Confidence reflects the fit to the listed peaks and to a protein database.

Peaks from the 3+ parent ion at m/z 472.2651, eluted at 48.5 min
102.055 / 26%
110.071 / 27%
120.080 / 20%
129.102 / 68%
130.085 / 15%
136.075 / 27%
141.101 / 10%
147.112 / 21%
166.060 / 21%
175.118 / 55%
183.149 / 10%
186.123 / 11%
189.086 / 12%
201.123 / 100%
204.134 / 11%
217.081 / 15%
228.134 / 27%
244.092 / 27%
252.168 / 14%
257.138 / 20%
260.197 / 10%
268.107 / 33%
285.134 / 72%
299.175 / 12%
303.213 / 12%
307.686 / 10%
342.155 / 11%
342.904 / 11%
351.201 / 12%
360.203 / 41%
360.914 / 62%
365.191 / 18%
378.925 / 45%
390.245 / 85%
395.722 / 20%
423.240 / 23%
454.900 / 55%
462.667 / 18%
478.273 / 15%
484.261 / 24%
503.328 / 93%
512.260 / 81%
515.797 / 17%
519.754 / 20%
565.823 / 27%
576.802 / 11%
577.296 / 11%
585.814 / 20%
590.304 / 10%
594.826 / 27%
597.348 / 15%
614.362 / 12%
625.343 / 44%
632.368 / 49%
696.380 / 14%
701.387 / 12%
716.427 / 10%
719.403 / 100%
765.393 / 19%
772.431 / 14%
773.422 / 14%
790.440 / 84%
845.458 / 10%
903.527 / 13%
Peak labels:
ion	m/z
y1	175.118
y2	303.213
y3	390.245
y4	503.328
y4²⁺	252.168
y5	632.368
y6	719.403
y6²⁺	360.203
y7	790.440
y7²⁺	395.722
y8	903.527
y11²⁺	565.823
y12³⁺	423.240
b2	285.134
b3	342.155
b5	512.260
b6	625.343
b7	696.380
y5-H2O	614.362
y5-H2O²⁺	307.686
y6-H2O	701.387
y6-H2O²⁺	351.201
y7-H2O	772.431
a2	257.138
a6	597.348
SE-CO internal	189.086
IS internal	201.123
SE internal	217.081
GGL internal	228.134
HGGL internal	365.191
E immonium	102.055
H immonium	110.071
F immonium	120.080
Putative IDs:
  FHGGLIASEISKR	99%
Theoretical neutral mass: 1413.7728 Da
Bond coverage: 11 of 12
Species: Bacillus atrophaeus
Precursor neutral mass: 1413.773 Da

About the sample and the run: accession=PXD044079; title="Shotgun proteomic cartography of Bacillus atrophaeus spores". Biological source: Bacillus atrophaeus ATCC 9372. The sample: strain: ATCC 9372; material: spores; extract: SDS-PAGE single band, trypsin digest. The digesting enzyme was trypsin. Instrument for these spectra: Q Exactive HF.